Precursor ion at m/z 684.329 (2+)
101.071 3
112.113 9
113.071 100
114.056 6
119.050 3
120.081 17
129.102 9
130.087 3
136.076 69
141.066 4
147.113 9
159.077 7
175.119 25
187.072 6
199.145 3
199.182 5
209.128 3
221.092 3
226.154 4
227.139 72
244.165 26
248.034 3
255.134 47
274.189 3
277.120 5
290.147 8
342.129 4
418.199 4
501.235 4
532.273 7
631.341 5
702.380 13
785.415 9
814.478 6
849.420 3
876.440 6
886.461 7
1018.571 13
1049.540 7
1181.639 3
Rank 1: [+26.0157]-LDYTM[+15.9949]AVIEDR (probable, 85%)
Calculated monoisotopic mass: 1366.6439 Da | Cleavages seen: 8 of 10 | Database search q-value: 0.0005 | Source protein: Membrane protein (H16_A0993, Q0KCY5) | Species: Cupriavidus necator | Measured neutral mass: 1366.643 Da
Peak assignments: 112.113 a1 | 136.076 immonium Y | 175.119 y1 | 227.139 a2 | 255.134 b2 | 290.147 y2 | 418.199 b3 | 501.235 b4-H2O | 532.273 y4 | 631.341 y5 | 702.380 y6 | 785.415 y7-CH4SO | 849.420 y7 | 886.461 y8-CH4SO

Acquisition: Species of origin: Cupriavidus necator H16. Experimental condition: strain: Re2058/pCB113 (derived from H16); material: promoter pull-down eluate from crude protein extract; medium: mineral salts medium with canola oil and urea; treatment: promoter DNA pull-down. The enzyme used for digestion was trypsin. The instrument was Q Exactive HF. The peak lists were processed by MaxQuant, which moves fragments of known charge to their 1+ m/z.